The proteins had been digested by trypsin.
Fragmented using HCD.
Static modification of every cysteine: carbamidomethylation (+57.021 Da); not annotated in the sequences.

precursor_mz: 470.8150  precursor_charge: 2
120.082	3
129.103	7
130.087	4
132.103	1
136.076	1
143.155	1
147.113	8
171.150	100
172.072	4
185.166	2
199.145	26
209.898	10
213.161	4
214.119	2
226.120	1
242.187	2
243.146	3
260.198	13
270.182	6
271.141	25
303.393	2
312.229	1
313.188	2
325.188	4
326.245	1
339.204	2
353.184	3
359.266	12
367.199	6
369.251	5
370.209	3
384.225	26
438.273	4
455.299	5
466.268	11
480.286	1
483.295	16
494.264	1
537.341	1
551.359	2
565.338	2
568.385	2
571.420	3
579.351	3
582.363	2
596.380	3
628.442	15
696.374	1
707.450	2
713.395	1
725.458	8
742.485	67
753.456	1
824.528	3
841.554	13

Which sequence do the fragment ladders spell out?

Precursor m/z = 470.8150, charge = 2+, neutral mass = 939.615 Da.

y series, reading in from the C-terminus, initial value water plus a proton (19.018):
y1 147.113: +128.095 = K
y2 260.198: +113.085 = L/I
y3 359.266: +99.068 = V
y5 571.420: +212.154 = tentatively L/I + V, order unknown
y6 628.442: +57.022 = G
y7 742.485: +114.043 = N
y8 841.554: +99.069 = V
Difference between MH+ and the last y ion: 99.07 = V

From the N-terminus, the b series, with one proton (1.007) as its origin:
b2 199.145: +198.138 = tentatively V + V
b3 313.188: +114.043 = N
b4 370.209: +57.021 = G
b6 582.363: +212.154 = tentatively L/I + V, order unknown
Spacing between the final b ion and MH+ minus water: 340.25 = a gap, not read here

Reading, N- to C-terminus: VVNG[212.154]VLK (unresolved stretches are given as masses). Any L could be I.

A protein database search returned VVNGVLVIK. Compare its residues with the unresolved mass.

Gap 212.154 -> VL (212.152)
Its calculated mass is 939.612 Da, and the precursor gives 939.615.

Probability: 0.99
What each peak is:
147.113 → y1
260.198 → y2
359.266 → y3
571.420 → y5
628.442 → y6
742.485 → y7
841.554 → y8
199.145 → b2
313.188 → b3
370.209 → b4
582.363 → b6
129.103 → y1-H2O
130.087 → y1-NH3
242.187 → y2-H2O
725.458 → y7-NH3
824.528 → y8-NH3
353.184 → b4-NH3
565.338 → b6-NH3
171.150 → a2
172.072 → int(NG)
185.166 → int(VL-CO)
213.161 → int(VL)
214.119 → int(VN)
270.182 → int(GVL)
271.141 → int(VNG)
312.229 → int(VLV)
326.245 → int(LVI)
369.251 → int(GVLV)
384.225 → int(NGVL)